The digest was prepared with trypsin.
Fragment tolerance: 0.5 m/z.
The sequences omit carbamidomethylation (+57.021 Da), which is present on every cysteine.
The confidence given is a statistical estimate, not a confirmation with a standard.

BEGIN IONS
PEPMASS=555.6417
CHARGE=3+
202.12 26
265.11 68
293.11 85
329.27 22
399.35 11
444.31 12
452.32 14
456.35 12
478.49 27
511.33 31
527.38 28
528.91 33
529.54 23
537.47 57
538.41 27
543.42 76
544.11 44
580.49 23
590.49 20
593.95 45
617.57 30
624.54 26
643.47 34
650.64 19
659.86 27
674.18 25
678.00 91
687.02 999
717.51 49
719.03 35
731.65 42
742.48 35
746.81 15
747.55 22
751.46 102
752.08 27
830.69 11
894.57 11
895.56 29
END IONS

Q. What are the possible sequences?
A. YESVENLLTLIKDK
P(correct): 99%

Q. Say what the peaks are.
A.
687.02	y12^2+
678.00	y12-H2O^2+
293.11	b2
265.11	a2
717.51	y6
593.95	y10^2+
643.47	y11^2+
529.54	y9^2+

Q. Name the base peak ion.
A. At m/z 687.02 the ion is y12^2+, which denotes the last 12 residues (SVENLLTLIKDK), charge 2+.

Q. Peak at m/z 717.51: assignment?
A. Identity of m/z 717.51: y6 - the last 6 residues (TLIKDK), charge 1+.

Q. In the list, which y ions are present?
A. y6, y9, y10, y11 and y12.